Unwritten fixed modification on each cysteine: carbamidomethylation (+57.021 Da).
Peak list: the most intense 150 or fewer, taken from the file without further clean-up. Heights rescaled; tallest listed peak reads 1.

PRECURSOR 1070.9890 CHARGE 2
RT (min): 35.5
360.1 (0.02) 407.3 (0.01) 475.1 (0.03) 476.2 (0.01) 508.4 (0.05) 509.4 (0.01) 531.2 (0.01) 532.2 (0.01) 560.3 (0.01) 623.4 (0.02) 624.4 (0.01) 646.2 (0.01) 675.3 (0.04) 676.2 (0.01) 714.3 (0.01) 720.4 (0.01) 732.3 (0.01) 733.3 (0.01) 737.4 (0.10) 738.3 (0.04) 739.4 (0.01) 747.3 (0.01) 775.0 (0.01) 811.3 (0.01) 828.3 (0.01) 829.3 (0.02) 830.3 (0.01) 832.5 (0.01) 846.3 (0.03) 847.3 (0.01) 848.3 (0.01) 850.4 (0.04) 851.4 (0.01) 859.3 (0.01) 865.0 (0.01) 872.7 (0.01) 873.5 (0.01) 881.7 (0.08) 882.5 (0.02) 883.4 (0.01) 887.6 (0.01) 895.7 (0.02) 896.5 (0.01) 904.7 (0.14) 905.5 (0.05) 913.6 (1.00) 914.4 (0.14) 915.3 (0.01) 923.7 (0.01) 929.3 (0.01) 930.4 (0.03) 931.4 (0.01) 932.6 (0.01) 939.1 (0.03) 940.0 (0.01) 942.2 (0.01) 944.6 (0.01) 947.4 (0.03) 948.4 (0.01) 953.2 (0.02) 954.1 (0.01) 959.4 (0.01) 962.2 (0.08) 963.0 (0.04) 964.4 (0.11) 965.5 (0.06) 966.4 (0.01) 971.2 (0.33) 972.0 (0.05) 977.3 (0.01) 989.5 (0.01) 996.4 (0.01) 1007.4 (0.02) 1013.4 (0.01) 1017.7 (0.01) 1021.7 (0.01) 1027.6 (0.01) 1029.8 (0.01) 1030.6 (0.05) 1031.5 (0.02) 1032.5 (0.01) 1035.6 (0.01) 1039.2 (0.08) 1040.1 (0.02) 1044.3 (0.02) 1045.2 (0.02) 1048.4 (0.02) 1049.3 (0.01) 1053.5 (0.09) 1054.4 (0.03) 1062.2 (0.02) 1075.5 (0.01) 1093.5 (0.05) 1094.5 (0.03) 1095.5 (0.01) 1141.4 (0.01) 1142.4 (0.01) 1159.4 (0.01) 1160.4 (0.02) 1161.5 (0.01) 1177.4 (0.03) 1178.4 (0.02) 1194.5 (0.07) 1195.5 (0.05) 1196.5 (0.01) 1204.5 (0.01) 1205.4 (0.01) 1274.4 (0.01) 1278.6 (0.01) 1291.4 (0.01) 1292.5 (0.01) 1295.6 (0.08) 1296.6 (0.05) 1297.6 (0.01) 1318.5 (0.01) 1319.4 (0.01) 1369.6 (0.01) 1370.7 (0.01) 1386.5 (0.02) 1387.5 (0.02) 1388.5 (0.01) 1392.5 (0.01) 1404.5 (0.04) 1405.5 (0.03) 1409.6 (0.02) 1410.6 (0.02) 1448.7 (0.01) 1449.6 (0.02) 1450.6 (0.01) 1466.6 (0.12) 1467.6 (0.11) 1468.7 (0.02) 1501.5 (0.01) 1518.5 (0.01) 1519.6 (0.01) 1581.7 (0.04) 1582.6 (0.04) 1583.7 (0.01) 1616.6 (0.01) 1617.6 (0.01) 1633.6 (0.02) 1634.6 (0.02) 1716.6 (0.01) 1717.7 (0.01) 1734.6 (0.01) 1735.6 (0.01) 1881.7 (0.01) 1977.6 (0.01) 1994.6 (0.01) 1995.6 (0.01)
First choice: SIDPM(+15.99)DGNTTENINDTFIK
Conf.: almost certain, 99%
PTMs: oxidation on M5 | Chemical formula: C89H141N23O36S | Calculated mass: 2139.9630 Da | Precursor error: +0.2 ppm | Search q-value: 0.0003
Peak annotations: y16^2 (913.6); y17^2 (971.2); y16-H2O^2 or y16-NH3^2 (904.7); y13 (1466.6); y8 (964.4); y13 isotope (1467.6); y6 (737.4); y17-H2O^2 (962.2); y11 (1295.6); y10 (1194.5); y8 isotope (965.5); y11 isotope (1296.6); y10 isotope (1195.5); y9 (1093.5); y4 (508.4); b6 (675.3); y6 isotope (738.3); y14 (1581.7); y7 (850.4); b13 (1404.5); y14 isotope (1582.6); b11 (1177.4); y9 isotope (1094.5); b9 (947.4); b8 (846.3); b13 isotope (1405.5); b9-NH3 (930.4); y5 (623.4); y12 (1409.6); b11 isotope (1178.4); y12 isotope (1410.6); b6 isotope (676.2); b9 isotope (948.4); y7 isotope (851.4); y4 isotope (509.4); b9-NH3 isotope (931.4); b8 isotope (847.3); y5 isotope (624.4)

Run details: Experimental condition: run type: standard; material: synthetic tryptic peptide pool. Which instrument and fragmentation? Orbitrap Fusion ETD and CID. The fragment scans are low resolution (about ±0.5 m/z). No biological sample was used; the peptides were synthesised.